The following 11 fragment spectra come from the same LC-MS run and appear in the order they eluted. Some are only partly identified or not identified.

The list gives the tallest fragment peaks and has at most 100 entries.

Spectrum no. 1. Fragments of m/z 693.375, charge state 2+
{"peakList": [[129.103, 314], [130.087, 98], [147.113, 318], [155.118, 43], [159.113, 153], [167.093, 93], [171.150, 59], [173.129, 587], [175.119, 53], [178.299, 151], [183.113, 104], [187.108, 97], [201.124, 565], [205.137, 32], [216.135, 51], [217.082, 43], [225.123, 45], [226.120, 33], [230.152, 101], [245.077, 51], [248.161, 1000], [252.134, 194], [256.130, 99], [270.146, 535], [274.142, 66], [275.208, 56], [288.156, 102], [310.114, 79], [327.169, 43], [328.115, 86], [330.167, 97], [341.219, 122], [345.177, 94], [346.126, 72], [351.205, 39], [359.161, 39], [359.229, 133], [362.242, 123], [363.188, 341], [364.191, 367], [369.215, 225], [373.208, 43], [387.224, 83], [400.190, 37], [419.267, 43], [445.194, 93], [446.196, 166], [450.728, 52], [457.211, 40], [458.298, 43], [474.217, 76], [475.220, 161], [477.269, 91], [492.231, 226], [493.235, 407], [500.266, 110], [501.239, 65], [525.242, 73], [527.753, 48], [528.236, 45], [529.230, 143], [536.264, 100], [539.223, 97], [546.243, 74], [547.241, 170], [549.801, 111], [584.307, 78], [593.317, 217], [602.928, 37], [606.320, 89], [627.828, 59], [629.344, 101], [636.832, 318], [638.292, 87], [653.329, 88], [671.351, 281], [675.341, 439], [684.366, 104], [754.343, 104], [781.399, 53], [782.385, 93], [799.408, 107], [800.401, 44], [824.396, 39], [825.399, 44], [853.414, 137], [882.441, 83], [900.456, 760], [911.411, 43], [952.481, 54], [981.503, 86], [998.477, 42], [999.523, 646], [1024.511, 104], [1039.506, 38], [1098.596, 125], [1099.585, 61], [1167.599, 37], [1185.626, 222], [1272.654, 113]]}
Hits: {"LSSVVTQH[+57.0215]DSKK": "70%", "something else": "30%"}
Neutral mass: 1384.735 Da
Annotated peaks:
m/z 147.113: y1
m/z 275.208: y2
m/z 362.242: y3
m/z 477.269: y4
m/z 671.351: y5
m/z 799.408: y6
m/z 900.456: y7
m/z 450.728: y7^2+
m/z 999.523: y8
m/z 500.266: y8^2+
m/z 1098.596: y9
m/z 549.801: y9^2+
m/z 1185.626: y10
m/z 593.317: y10^2+
m/z 1272.654: y11
m/z 636.832: y11^2+
m/z 201.124: b2
m/z 288.156: b3
m/z 387.224: b4
m/z 1024.511: b9
m/z 129.103: y1-H2O
m/z 130.087: y1-NH3
m/z 781.399: y6-H2O
m/z 782.385: y6-NH3
m/z 882.441: y7-H2O
m/z 584.307: y10-H2O^2+
m/z 627.828: y11-H2O^2+
m/z 183.113: b2-H2O
m/z 270.146: b3-H2O
m/z 369.215: b4-H2O
m/z 173.129: a2
m/z 359.229: a4
m/z 684.366: parent-H2O^2+
m/z 159.113: internal SV-CO
m/z 187.108: internal SV
m/z 216.135: internal SK
m/z 256.130: internal SSV-H2O
m/z 274.142: internal SSV
m/z 310.114: internal H[+57.0215]D
m/z 373.208: internal SSVV
m/z 525.242: internal H[+57.0215]DSK
m/z 539.223: internal TQH[+57.0215]D

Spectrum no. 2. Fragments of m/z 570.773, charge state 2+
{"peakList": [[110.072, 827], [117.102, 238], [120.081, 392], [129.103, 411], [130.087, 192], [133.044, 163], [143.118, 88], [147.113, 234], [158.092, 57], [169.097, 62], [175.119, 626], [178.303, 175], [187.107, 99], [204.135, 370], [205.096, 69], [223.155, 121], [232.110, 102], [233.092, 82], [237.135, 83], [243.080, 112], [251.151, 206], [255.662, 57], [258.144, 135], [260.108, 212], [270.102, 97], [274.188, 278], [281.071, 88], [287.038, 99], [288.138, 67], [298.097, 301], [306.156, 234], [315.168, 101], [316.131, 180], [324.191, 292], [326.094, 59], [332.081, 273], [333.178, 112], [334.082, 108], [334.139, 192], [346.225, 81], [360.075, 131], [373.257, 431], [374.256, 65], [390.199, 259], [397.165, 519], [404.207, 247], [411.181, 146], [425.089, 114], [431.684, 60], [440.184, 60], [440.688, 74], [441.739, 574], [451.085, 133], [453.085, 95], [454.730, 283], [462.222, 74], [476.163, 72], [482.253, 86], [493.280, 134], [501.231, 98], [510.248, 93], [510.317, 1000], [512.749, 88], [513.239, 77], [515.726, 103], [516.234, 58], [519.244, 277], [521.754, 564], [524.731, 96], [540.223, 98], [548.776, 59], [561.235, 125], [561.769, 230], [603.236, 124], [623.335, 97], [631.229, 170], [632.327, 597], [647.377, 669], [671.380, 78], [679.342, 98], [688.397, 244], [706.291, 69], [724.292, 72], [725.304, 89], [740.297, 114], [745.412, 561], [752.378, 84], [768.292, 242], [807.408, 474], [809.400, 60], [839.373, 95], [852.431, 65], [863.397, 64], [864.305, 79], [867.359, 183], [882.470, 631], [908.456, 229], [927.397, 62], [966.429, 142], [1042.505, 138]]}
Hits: {"[+27.9949]-GFTC[+57.0215]HHVVR": "90%"}
Elemental formula: C49H73N17O13S; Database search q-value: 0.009; From protein: Insulin receptor (INSR, P06213); Neutral mass: 1139.531 Da; Order not fixed by the main ion series: G1-F2
Annotated peaks:
m/z 175.119: y1
m/z 274.188: y2
m/z 373.257: y3
m/z 510.317: y4
m/z 255.662: y4^2+
m/z 647.377: y5
m/z 324.191: y5^2+
m/z 807.408: y6
m/z 404.207: y6^2+
m/z 908.456: y7
m/z 454.730: y7^2+
m/z 233.092: b2
m/z 334.139: b3
m/z 631.229: b5
m/z 768.292: b6
m/z 867.359: b7
m/z 966.429: b8
m/z 158.092: y1-NH3
m/z 316.131: b3-H2O
m/z 476.163: b4-H2O
m/z 205.096: a2
m/z 603.236: a5
m/z 740.297: a6
m/z 561.769: parent-H2O^2+
m/z 110.072: Imm-H
m/z 120.081: Imm-F
m/z 133.044: Imm-C(cam)

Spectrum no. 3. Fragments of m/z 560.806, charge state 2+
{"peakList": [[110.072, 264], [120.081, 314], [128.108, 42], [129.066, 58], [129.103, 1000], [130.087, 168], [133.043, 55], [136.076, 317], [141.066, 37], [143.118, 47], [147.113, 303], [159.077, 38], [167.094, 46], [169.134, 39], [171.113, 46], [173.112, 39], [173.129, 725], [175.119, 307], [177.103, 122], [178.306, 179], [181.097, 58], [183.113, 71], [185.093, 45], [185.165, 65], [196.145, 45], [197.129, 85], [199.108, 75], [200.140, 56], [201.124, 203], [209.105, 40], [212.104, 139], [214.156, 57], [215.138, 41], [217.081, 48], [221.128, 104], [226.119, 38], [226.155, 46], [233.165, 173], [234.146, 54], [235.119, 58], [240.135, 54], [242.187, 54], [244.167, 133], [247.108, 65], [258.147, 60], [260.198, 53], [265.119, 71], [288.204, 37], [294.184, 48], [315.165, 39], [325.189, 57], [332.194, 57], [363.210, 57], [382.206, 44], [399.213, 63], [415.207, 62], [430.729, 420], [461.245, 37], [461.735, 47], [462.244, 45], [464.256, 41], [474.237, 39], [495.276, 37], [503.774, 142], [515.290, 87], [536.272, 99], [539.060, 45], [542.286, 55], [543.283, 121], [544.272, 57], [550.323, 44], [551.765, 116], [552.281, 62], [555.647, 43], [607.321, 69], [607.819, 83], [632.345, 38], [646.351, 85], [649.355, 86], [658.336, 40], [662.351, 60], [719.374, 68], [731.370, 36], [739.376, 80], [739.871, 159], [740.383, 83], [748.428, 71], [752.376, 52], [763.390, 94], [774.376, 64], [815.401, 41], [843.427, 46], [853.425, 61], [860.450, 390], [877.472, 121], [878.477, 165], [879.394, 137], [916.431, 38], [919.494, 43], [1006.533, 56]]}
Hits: {"FLPNLHSHR": "90%"}
Elemental formula: C51H77N17O12; Neutral mass: 1119.597 Da; Order not fixed by the main ion series: F1-L2, S7-H8
Annotated peaks:
m/z 175.119: y1
m/z 399.213: y3
m/z 536.272: y4
m/z 649.355: y5
m/z 763.390: y6
m/z 382.206: y6^2+
m/z 860.450: y7
m/z 430.729: y7^2+
m/z 843.427: y7-NH3
m/z 233.165: a2
m/z 325.189: internal LPN
m/z 462.244: internal PNLH
m/z 110.072: Imm-H
m/z 120.081: Imm-F

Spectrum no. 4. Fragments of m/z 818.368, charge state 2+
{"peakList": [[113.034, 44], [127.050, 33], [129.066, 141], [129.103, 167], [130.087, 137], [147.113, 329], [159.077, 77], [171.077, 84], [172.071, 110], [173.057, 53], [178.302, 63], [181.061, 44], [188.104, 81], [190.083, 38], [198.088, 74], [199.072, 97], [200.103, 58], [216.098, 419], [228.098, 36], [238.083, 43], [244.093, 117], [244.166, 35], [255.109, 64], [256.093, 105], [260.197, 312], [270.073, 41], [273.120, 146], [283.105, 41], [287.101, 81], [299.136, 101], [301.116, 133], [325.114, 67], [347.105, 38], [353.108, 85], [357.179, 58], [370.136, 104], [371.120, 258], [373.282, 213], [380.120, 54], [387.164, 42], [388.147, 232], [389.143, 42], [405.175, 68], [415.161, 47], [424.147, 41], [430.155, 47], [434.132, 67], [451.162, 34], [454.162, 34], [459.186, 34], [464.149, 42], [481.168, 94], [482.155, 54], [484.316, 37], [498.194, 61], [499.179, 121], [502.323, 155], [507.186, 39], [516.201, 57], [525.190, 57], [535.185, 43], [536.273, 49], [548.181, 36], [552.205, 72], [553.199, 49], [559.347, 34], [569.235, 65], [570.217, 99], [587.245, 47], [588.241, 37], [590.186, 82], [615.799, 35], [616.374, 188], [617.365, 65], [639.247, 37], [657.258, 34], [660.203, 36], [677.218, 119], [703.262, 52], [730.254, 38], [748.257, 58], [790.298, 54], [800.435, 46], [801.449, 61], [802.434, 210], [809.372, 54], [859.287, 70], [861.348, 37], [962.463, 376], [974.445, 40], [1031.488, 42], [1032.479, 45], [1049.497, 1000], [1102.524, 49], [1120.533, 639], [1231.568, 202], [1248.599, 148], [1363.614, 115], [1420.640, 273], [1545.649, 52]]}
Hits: {"TNGDQASC[+57.0215]E[+57.0215]NELLK": "75%", "something else": "25%"}
Neutral mass: 1634.721 Da
Annotated peaks:
m/z 147.113: y1
m/z 260.197: y2
m/z 373.282: y3
m/z 502.323: y4
m/z 802.434: y6
m/z 962.463: y7
m/z 1049.497: y8
m/z 1120.533: y9
m/z 1248.599: y10
m/z 1363.614: y11
m/z 1420.640: y12
m/z 216.098: b2
m/z 273.120: b3
m/z 388.147: b4
m/z 516.201: b5
m/z 587.245: b6
m/z 129.103: y1-H2O
m/z 130.087: y1-NH3
m/z 484.316: y4-H2O
m/z 1031.488: y8-H2O
m/z 1102.524: y9-H2O
m/z 1231.568: y10-NH3
m/z 615.799: y10-H2O^2+
m/z 198.088: b2-H2O
m/z 199.072: b2-NH3
m/z 255.109: b3-H2O
m/z 256.093: b3-NH3
m/z 370.136: b4-H2O
m/z 371.120: b4-NH3
m/z 498.194: b5-H2O
m/z 499.179: b5-NH3
m/z 569.235: b6-H2O
m/z 570.217: b6-NH3
m/z 188.104: a2
m/z 159.077: internal AS
m/z 172.071: internal NG
m/z 173.057: internal GD
m/z 200.103: internal QA
m/z 244.093: internal DQ
m/z 283.105: internal E[+57.0215]N-H2O
m/z 287.101: internal NGD
m/z 301.116: internal E[+57.0215]N
m/z 347.105: internal C[+57.0215]E[+57.0215]
m/z 357.179: internal NEL
m/z 415.161: internal NGDQ
m/z 430.155: internal E[+57.0215]NE
m/z 434.132: internal SC[+57.0215]E[+57.0215]
m/z 548.181: internal SC[+57.0215]E[+57.0215]N
m/z 590.186: internal C[+57.0215]E[+57.0215]NE

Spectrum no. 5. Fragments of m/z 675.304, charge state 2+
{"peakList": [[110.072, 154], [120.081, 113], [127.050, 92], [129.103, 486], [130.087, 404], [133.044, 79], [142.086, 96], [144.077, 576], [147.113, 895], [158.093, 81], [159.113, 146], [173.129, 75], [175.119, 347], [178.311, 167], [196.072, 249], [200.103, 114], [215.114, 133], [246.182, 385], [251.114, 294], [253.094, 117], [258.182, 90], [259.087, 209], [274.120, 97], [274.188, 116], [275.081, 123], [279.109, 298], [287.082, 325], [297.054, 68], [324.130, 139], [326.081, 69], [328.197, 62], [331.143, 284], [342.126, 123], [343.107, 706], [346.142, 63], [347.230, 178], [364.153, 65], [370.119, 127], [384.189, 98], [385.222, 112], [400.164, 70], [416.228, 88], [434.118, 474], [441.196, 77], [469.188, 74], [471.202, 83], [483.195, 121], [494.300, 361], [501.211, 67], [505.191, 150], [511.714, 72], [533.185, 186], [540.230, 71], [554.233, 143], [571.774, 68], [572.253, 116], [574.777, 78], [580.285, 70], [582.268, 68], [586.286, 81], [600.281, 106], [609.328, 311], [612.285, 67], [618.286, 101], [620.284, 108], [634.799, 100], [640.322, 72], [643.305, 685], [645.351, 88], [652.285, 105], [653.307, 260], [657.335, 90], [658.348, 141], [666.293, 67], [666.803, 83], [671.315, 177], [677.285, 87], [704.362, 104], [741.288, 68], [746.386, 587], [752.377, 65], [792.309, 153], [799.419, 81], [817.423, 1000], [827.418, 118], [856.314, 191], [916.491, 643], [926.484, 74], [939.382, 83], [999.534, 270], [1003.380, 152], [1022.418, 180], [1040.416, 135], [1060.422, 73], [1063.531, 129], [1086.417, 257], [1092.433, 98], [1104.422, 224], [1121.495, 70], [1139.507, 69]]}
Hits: {"[+27.9949]-NC[+57.0215]MVAHDFTVK": "50%", "something else": "50%"}
Neutral mass: 1348.593 Da
Annotated peaks:
m/z 147.113: y1
m/z 246.182: y2
m/z 347.230: y3
m/z 494.300: y4
m/z 609.328: y5
m/z 746.386: y6
m/z 817.423: y7
m/z 916.491: y8
m/z 434.118: b3
m/z 533.185: b4
m/z 741.288: b6
m/z 856.314: b7
m/z 1003.380: b8
m/z 1104.422: b9
m/z 129.103: y1-H2O
m/z 130.087: y1-NH3
m/z 799.419: y7-H2O
m/z 1086.417: b9-H2O
m/z 275.081: a2
m/z 505.191: a4
m/z 666.293: parent-H2O^2+
m/z 324.130: internal AHD
m/z 346.142: internal DFT-H2O
m/z 364.153: internal DFT
m/z 400.164: internal HDF
m/z 471.202: internal AHDF
m/z 501.211: internal HDFT
m/z 110.072: Imm-H
m/z 120.081: Imm-F
m/z 133.044: Imm-C(cam)

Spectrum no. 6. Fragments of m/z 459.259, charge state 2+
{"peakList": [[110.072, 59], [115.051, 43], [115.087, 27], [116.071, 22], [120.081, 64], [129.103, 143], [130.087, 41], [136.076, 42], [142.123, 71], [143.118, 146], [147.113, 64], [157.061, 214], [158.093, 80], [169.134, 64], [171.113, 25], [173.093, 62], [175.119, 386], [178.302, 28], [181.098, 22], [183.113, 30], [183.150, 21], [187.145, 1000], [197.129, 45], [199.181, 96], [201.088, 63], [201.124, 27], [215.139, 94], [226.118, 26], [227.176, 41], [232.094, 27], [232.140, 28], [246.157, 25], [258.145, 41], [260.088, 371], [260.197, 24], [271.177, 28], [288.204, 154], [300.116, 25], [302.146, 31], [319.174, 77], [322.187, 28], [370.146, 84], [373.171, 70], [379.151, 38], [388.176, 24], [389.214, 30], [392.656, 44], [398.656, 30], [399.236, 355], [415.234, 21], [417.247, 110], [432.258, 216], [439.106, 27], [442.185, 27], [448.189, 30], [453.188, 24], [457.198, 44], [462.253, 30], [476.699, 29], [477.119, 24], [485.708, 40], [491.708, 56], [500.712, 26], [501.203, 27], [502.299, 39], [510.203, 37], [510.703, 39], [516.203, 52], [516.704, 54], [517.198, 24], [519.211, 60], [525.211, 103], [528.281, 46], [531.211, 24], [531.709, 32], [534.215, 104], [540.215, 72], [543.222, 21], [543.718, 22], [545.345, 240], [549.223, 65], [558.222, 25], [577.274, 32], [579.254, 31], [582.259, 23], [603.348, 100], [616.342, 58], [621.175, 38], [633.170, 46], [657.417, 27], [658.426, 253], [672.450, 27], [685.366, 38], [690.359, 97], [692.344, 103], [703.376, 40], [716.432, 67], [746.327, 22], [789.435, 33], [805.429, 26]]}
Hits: {"SD[+57.0215]LLLSGR": "50%", "[+57.0215]-SDLLLSGR": "25%", "something else": "25%"}
Neutral mass: 916.503 Da
Annotated peaks, taking the likeliest candidate:
m/z 175.119: y1
m/z 232.140: y2
m/z 319.174: y3
m/z 432.258: y4
m/z 545.345: y5
m/z 658.426: y6
m/z 260.088: b2
m/z 373.171: b3
m/z 158.093: y1-NH3
m/z 302.146: y3-NH3
m/z 415.234: y4-NH3
m/z 232.094: a2
m/z 258.145: internal LSG

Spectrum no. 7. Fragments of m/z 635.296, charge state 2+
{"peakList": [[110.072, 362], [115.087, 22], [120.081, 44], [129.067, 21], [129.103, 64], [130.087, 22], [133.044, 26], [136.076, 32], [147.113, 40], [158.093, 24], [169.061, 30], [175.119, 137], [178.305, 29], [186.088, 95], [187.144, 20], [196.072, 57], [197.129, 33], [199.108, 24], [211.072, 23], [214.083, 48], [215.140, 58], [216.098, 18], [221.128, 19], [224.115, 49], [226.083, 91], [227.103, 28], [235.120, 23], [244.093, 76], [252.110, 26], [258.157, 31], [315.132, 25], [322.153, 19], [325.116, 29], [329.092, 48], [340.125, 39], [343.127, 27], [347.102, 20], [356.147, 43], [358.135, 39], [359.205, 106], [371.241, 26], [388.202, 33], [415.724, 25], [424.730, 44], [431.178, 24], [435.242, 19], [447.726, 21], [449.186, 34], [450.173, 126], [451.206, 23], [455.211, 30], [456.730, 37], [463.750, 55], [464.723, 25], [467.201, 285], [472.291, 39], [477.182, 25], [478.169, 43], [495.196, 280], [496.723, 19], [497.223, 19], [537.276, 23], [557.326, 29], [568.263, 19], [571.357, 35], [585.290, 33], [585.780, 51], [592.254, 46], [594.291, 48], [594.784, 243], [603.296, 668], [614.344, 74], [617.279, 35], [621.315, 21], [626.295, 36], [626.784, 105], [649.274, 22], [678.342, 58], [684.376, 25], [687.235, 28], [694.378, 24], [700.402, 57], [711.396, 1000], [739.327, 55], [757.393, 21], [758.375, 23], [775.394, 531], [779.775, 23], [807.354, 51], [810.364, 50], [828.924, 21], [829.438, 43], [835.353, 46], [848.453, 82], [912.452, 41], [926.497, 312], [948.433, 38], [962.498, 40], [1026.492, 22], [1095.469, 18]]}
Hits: {"[+27.9949]-SQNHPGWLM[+15.9949]R": "90%"}
Elemental formula: C54H80N18O16S; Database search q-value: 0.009; From protein: Insulin receptor (INSR, P06213); Neutral mass: 1268.577 Da; Order not fixed by the main ion series: S1-Q2
Annotated peaks:
m/z 175.119: y1
m/z 322.153: y2
m/z 435.242: y3
m/z 621.315: y4
m/z 678.342: y5
m/z 775.394: y6
m/z 388.202: y6^2+
m/z 912.452: y7
m/z 456.730: y7^2+
m/z 1026.492: y8
m/z 244.093: b2
m/z 358.135: b3
m/z 495.196: b4
m/z 592.254: b5
m/z 649.274: b6
m/z 835.353: b7
m/z 948.433: b8
m/z 1095.469: b9
m/z 158.093: y1-NH3
m/z 258.157: y2-CH4SO
m/z 371.241: y3-CH4SO
m/z 614.344: y5-CH4SO
m/z 711.396: y6-CH4SO
m/z 758.375: y6-NH3
m/z 848.453: y7-CH4SO
m/z 424.730: y7-CH4SO^2+
m/z 962.498: y8-CH4SO
m/z 226.083: b2-H2O
m/z 340.125: b3-H2O
m/z 477.182: b4-H2O
m/z 478.169: b4-NH3
m/z 216.098: a2
m/z 467.201: a4
m/z 807.354: a7
m/z 603.296: parent-CH4SO^2+
m/z 626.295: parent-H2O^2+
m/z 626.784: parent-NH3^2+
m/z 110.072: Imm-H

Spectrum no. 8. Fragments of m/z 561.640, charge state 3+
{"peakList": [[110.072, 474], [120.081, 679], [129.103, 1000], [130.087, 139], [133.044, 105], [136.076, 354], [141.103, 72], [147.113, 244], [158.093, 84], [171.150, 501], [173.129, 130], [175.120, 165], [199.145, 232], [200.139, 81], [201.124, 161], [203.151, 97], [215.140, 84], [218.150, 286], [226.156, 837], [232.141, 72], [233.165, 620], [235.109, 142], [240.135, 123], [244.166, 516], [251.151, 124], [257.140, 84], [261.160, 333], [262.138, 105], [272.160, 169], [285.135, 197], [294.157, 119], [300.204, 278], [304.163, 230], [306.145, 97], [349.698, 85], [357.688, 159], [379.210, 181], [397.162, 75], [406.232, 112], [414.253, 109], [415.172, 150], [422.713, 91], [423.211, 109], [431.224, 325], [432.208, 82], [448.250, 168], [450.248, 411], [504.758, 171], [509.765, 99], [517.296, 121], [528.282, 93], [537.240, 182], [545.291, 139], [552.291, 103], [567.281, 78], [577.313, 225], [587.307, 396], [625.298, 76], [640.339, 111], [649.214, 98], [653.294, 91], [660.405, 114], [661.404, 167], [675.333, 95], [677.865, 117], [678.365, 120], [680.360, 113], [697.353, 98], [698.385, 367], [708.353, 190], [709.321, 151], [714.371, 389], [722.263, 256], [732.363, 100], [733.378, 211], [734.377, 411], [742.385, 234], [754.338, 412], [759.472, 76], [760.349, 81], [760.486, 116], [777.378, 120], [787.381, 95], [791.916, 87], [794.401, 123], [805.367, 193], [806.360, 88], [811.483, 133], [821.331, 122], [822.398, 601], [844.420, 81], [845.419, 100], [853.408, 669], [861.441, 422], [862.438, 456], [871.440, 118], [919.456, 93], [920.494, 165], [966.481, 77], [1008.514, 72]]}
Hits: {"VVEKDNWIHITEAK at M+1": "99%"}
Elemental formula: C76H120N20O23; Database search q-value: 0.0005; From protein: Guanine nucleotide exchange factor VAV2 (VAV2, P52735); Neutral mass: 1681.898 Da (M+1 peak); Order not fixed by the main ion series: K4-W7, H9-E12
Annotated peaks:
m/z 147.113: y1
m/z 218.150: y2
m/z 698.385: y6
m/z 349.698: y6^2+
m/z 406.232: y7^2+
m/z 677.865: y11^2+
m/z 742.385: y12^2+
m/z 791.916: y13^2+
m/z 528.282: y13^3+
m/z 199.145: b2
m/z 871.440: b7
m/z 129.103: y1-H2O
m/z 130.087: y1-NH3
m/z 200.139: y2-H2O
m/z 201.124: y2-NH3
m/z 272.160: y5-H2O^2+
m/z 733.378: y12-H2O^2+
m/z 552.291: b9-H2O^2+
m/z 171.150: a2
m/z 110.072: Imm-H
m/z 678.365: y11^2+ isotope

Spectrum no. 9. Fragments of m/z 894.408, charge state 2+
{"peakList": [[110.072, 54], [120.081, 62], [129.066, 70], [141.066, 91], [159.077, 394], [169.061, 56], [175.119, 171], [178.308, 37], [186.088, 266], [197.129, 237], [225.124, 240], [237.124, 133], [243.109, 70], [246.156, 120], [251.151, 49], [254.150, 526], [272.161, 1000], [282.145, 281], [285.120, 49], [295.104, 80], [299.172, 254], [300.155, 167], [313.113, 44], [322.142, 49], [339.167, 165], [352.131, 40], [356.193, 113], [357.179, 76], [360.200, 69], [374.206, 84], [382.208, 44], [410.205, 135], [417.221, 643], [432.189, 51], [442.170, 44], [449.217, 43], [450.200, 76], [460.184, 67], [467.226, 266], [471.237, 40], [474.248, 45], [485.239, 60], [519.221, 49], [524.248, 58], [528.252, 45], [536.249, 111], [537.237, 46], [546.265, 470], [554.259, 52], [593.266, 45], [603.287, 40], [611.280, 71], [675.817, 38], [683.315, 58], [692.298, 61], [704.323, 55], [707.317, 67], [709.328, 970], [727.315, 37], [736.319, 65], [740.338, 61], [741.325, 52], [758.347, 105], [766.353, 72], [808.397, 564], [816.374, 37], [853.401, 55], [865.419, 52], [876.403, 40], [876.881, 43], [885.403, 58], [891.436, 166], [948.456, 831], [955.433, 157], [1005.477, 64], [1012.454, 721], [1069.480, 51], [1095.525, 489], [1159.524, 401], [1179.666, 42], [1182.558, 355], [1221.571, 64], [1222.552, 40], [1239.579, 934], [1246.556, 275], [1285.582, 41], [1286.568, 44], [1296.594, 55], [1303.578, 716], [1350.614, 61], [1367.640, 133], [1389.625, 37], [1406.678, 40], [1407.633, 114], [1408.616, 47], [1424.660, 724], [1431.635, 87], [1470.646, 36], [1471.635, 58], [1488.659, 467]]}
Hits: {"E[+57.0215]LGQGSFGM[+15.9949]VYEGNAR": "70%", "something else": "30%"}
Neutral mass: 1786.801 Da
Annotated peaks:
m/z 175.119: y1
m/z 246.156: y2
m/z 360.200: y3
m/z 417.221: y4
m/z 546.265: y5
m/z 709.328: y6
m/z 808.397: y7
m/z 955.433: y8
m/z 1012.454: y9
m/z 1159.524: y10
m/z 1246.556: y11
m/z 1303.578: y12
m/z 1431.635: y13
m/z 1488.659: y14
m/z 300.155: b2
m/z 357.179: b3
m/z 485.239: b4
m/z 528.252: y5-H2O
m/z 692.298: y6-NH3
m/z 891.436: y8-CH4SO
m/z 948.456: y9-CH4SO
m/z 1095.525: y10-CH4SO
m/z 1182.558: y11-CH4SO
m/z 1239.579: y12-CH4SO
m/z 1367.640: y13-CH4SO
m/z 707.317: y13-H2O^2+
m/z 1424.660: y14-CH4SO
m/z 1470.646: y14-H2O
m/z 1471.635: y14-NH3
m/z 736.319: y14-NH3^2+
m/z 282.145: b2-H2O
m/z 339.167: b3-H2O
m/z 467.226: b4-H2O
m/z 524.248: b5-H2O
m/z 611.280: b6-H2O
m/z 758.347: b7-H2O
m/z 159.077: a1
m/z 272.161: a2
m/z 885.403: parent-H2O^2+
m/z 186.088: internal GQ
m/z 243.109: internal GQG
m/z 299.172: internal LGQ
m/z 352.131: internal FGM[+15.9949]
m/z 356.193: internal LGQG
m/z 120.081: Imm-F

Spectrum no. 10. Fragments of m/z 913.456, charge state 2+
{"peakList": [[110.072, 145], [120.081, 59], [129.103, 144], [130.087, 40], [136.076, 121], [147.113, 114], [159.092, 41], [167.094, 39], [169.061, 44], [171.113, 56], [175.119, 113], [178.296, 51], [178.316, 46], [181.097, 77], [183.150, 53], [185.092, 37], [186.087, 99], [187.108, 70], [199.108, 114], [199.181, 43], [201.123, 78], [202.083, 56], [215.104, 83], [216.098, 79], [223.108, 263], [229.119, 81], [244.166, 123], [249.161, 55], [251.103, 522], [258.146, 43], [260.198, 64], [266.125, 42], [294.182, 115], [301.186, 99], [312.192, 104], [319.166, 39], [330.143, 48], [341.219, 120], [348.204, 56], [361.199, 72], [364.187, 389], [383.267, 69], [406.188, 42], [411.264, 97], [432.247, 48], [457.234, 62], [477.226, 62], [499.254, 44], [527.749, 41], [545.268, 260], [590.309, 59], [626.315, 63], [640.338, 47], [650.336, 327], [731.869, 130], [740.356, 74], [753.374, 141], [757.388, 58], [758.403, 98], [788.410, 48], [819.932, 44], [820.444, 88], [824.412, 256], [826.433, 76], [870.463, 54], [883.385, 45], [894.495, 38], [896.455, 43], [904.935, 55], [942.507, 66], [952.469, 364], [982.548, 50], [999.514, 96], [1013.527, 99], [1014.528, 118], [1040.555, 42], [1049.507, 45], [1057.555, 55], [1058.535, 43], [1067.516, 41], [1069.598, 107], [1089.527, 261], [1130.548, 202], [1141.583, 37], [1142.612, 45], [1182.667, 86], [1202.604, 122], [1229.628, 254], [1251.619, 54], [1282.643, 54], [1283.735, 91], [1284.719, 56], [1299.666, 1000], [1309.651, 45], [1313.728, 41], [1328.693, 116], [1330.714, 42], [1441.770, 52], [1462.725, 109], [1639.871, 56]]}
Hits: {"SYLYPLHQAYLAAC[+57.0215]R": "99%"}
Elemental formula: C84H124N22O22S; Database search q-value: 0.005; From protein: OTU domain-containing protein 4 (OTUD4, Q01804); Neutral mass: 1824.897 Da; Order not fixed by the main ion series: S1-Y2, A13-C14
Annotated peaks:
m/z 175.119: y1
m/z 406.188: y3
m/z 477.226: y4
m/z 590.309: y5
m/z 753.374: y6
m/z 824.412: y7
m/z 952.469: y8
m/z 1089.527: y9
m/z 545.268: y9^2+
m/z 1202.604: y10
m/z 1299.666: y11
m/z 650.336: y11^2+
m/z 1462.725: y12
m/z 731.869: y12^2+
m/z 788.410: y13^2+
m/z 251.103: b2
m/z 364.187: b3
m/z 1282.643: y11-NH3
m/z 223.108: a2
m/z 266.125: internal HQ
m/z 348.204: internal PLH
m/z 110.072: Imm-H
m/z 136.076: Imm-Y

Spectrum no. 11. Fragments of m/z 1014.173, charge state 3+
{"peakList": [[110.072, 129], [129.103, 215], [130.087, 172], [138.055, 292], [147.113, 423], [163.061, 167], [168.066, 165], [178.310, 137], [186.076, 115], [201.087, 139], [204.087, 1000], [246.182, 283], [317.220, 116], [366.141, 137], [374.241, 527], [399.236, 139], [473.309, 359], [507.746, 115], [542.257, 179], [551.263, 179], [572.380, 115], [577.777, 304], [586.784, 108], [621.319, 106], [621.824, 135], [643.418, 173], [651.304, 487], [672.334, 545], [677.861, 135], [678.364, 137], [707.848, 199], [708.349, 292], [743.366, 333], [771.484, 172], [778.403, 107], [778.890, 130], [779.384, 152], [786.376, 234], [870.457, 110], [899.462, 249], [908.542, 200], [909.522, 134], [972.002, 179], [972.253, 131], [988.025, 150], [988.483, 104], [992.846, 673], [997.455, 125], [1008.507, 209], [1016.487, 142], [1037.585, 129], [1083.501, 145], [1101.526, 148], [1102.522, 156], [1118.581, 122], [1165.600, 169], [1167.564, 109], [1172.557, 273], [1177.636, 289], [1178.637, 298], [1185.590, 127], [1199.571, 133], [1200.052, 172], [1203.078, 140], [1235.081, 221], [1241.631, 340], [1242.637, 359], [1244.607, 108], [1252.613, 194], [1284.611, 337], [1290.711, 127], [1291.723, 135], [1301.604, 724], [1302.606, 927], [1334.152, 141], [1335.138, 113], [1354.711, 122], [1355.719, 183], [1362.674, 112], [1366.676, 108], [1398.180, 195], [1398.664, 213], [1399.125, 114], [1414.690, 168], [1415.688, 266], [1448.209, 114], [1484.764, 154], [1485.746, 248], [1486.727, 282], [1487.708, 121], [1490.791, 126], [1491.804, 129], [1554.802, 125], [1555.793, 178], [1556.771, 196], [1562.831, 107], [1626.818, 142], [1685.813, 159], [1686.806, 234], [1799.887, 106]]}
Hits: unknown
Neutral mass: 3039.497 Da

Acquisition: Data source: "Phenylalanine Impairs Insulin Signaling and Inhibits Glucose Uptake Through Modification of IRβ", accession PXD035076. The biological source of the sample is Homo sapiens. The study asks whether phenylalanine impairs insulin signalling by modifying the insulin receptor. FLAG-tagged insulin receptor was expressed in HepG2 cells grown without or with methyl-phenylalanine, immunoprecipitated and analysed by LC-MS/MS to detect phenylalanylation of lysine 1057/1079 of the receptor beta chain. Experimental condition: strain: HepG2; material: cells; genotype: ectopic expression of FLAG-tagged insulin receptor; extract: anti-FLAG immunoprecipitation of insulin receptor, on-bead trypsin digest. The sample was digested using trypsin. Data were collected with HCD fragmentation on Orbitrap Fusion Lumos.